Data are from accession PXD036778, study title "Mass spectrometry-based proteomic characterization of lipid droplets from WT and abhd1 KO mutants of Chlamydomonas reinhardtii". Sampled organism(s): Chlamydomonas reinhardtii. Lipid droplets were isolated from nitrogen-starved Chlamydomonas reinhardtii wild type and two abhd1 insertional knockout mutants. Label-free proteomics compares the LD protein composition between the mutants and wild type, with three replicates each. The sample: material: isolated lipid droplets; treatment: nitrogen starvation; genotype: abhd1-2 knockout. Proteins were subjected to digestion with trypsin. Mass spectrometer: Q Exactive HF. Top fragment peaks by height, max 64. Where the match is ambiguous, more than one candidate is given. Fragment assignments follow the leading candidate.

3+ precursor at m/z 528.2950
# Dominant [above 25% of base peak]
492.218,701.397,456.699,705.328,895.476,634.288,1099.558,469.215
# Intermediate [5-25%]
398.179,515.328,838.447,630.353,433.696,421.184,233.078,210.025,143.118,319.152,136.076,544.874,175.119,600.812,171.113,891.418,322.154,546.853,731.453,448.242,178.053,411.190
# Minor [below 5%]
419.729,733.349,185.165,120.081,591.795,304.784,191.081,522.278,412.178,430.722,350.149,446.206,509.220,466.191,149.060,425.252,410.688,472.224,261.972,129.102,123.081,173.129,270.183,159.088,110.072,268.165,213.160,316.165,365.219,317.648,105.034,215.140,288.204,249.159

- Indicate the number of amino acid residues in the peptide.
  Number of residues: 15.

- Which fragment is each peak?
  m/z 175.119: y1
m/z 288.204: y2
m/z 515.328: y4
m/z 630.353: y5
m/z 701.397: y6
m/z 838.447: y7
m/z 419.729: y7 2+
m/z 895.476: y8
m/z 448.242: y8 2+
m/z 1099.558: y10
m/z 600.812: y11 2+
m/z 171.113: b2
m/z 270.183: b3
m/z 591.795: y11-H2O 2+
m/z 143.118: a2
m/z 110.072: imm. H
m/z 120.081: imm. F

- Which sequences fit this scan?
  AVVLTGFGHADQVLR (very high)

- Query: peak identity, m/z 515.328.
  Assignment for m/z 515.328: y4, i.e. the last 4 residues (QVLR), charge 1+.

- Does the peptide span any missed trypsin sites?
  Zero.